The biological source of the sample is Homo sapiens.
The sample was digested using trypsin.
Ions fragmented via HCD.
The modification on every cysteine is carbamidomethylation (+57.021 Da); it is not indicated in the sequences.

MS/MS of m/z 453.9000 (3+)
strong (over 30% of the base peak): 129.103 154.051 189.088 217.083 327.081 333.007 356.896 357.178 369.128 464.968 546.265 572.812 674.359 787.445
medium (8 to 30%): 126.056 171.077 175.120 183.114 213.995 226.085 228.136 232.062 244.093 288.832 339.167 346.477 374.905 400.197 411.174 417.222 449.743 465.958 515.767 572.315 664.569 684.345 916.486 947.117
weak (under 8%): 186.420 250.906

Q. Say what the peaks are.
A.
mz,ion
175.120,y1
189.088,a2
217.083,b2
226.085,int. NE-H2O
228.136,int. LN
244.093,int. NE
339.167,int. ELN-H2O
357.178,int. ELN
400.197,y3-NH3
417.222,y3
449.743,y7-H2O 2+
515.767,y8 2+
546.265,y4
572.315,y9 2+
674.359,y5
787.445,y6
916.486,y7

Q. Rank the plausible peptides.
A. SELNEIKENQR
Probability: 0.90

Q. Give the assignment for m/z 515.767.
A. m/z 515.767 is assigned as y8 2+, that is, the last 8 residues (NEIKENQR), charge 2+.